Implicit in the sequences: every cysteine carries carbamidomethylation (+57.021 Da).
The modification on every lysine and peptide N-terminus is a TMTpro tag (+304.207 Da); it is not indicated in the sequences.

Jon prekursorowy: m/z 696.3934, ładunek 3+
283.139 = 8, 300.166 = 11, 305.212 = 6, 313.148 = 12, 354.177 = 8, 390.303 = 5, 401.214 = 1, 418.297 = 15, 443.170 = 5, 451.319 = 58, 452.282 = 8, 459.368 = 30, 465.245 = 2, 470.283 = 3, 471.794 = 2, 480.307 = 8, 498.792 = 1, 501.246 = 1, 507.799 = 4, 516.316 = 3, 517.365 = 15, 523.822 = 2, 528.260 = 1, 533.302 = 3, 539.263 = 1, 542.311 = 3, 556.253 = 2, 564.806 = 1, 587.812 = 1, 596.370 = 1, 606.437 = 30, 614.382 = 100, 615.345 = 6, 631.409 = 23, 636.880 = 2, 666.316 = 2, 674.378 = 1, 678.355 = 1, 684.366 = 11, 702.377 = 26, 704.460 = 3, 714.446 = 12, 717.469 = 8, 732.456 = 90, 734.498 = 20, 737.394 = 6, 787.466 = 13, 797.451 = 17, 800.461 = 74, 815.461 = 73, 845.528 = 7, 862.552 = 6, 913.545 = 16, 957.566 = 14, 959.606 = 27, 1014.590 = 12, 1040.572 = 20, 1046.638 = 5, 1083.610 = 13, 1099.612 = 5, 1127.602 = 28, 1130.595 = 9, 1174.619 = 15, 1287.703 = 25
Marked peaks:
- 283.14: int. PQG
- 305.21: intact tag
- 313.15: int. NTP
- 390.30: a1
- 418.30: b1
- 443.17: int. PQGC
- 451.32: y1
- 517.37: b2
- 556.25: int. PQGCL
- 596.37: y2-H2O
- 614.38: y2
- 631.41: b3
- 678.36: y8 2+
- 704.46: a4
- 714.45: b4-H2O
- 732.46: b4
- 800.46: y3
- 913.55: y4
- 957.57: b6
- 1014.59: b7
- 1130.60: y6
- 1174.62: b8
- 1287.70: b9
Candidate sequences: {"IVNTPQGCLWYK": "high"}
Modified residues: only the fixed ones; Precursor error: +2.5 ppm; Explained intensity: 55%; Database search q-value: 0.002; Protein's organism: Homo sapiens; Observed mass: 2086.158 Da

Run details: The sample comes from Homo sapiens. Sample conditions: run type: fraction series; extract: whole proteome (no phospho-enrichment); tmt channels: vehicle (DMSO) or ALK inhibitor (AL1), monoculture or coculture with fibroblasts, 4 replicates each; fraction: 02. The peptides result from digestion with trypsin. Data acquired on Q Exactive.